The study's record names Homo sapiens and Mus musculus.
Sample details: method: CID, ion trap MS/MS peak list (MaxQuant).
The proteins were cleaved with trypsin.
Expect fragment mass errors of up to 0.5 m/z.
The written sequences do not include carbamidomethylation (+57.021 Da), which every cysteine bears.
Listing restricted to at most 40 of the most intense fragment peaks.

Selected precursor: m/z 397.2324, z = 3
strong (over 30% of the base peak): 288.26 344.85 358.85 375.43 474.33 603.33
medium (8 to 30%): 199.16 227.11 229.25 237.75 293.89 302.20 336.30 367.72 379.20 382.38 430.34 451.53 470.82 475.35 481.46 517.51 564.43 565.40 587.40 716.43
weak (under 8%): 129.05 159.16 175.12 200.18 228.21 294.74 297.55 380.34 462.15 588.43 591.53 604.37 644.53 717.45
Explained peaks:
474.33  b4+
358.85  y6++
603.33  y5+
288.26  y2+
475.35  b4+ 13C
237.75  b4++
302.20  b2+ or y5++
716.43  y6+
587.40  b5+
604.37  y5+ 13C
717.45  y6+ 13C
588.43  b5+ 13C
175.12  y1+
Candidates:
- (+42.01)-MKTALAMILR [85%]
Modified residues: acetylation on the N-terminus | Elemental formula: C52H96N14O13S2 | Error: +2.6 ppm | Measured neutral mass: 1188.675 Da